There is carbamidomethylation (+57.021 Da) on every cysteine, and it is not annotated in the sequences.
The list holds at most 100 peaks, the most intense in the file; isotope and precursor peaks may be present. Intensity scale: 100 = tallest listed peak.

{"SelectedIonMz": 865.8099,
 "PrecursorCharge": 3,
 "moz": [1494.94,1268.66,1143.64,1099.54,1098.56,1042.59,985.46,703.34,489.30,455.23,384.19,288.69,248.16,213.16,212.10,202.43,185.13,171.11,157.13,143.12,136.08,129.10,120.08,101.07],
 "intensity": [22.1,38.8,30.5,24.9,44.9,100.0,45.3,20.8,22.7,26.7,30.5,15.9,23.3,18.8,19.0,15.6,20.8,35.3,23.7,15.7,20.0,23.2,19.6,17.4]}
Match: (ac)-KFVGDNPNAIVAIATPSAQAVVAATK (outside chance, 35%)
Precursor neutral mass: 2594.408 Da
Assignments: [(1042.59, "y11+"), (985.46, "b9+"), (1098.56, "b10+"), (1268.66, "b12+"), (171.11, "b1+"), (1143.64, "y12+"), (384.19, "PSAQ internal"), (455.23, "PSAQA internal"), (157.13, "AI-CO internal"), (248.16, "y2+"), (129.10, "y1-H2O+"), (489.30, "y5+"), (703.34, "b6+"), (185.13, "AI internal"), (120.08, "imm. F"), (212.10, "NP internal"), (213.16, "IV internal"), (101.07, "imm. Q"), (143.12, "a1+")]

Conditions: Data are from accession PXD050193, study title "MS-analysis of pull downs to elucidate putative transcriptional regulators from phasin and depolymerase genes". Sample organism: Cupriavidus necator H16. Sample conditions: strain: Re2058/pCB113 (derived from H16); material: promoter pull-down eluate from crude protein extract; medium: mineral salts medium with canola oil and urea; treatment: promoter DNA pull-down. The digesting enzyme was trypsin. Instrument = Q Exactive HF. Fragment peaks have been charge-reduced to 1+ wherever their charge could be determined.